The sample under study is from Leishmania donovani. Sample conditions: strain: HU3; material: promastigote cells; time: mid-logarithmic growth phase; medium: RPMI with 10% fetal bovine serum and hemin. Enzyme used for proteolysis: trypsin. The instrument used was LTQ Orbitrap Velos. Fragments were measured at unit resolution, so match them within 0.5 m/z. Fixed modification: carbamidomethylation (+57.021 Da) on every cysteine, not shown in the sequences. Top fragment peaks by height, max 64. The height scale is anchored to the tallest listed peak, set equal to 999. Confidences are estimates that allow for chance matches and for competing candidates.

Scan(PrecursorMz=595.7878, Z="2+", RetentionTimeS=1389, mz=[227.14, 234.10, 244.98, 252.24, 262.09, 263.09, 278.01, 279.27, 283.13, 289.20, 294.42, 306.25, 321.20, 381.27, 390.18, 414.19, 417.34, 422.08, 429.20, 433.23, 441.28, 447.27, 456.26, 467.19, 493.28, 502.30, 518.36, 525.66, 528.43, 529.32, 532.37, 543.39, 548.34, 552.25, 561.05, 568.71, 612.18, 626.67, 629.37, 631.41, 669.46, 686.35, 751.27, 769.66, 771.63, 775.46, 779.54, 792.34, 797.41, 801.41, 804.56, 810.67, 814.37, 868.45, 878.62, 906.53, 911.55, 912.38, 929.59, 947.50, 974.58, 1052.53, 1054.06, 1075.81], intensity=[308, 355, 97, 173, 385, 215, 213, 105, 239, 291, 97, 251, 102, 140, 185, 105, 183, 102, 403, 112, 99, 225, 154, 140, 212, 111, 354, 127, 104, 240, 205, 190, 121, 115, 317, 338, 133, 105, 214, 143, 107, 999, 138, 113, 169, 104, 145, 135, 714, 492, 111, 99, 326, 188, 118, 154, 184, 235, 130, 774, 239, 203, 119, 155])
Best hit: TCQGTVYHKP [confident]
Chemical formula: C51H79N15O16S | Calculated monoisotopic mass: 1189.5550 Da | Cleavages seen: 6 of 9 | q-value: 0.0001 | Protein: pyruvate dehydrogenase (acetyl-transferring) (CGC21_5345, A0A3Q8IB83) | Residues: 369-378 | Species: Leishmania donovani | Neutral mass: 1189.561 Da | Residues whose order the peaks leave open: T1-C2, V6-Y7, K9-P10
Fragment assignments:
- y3, 381.27
- y7, 801.41
- y8, 929.59
- b2, 262.09
- b3, 390.18
- b4, 447.27
- b5, 548.34
- b8, 947.50
- y8-H2O, 911.55
- b4-H2O, 429.20
- b6-H2O, 629.37
- b7-H2O, 792.34
- a2, 234.10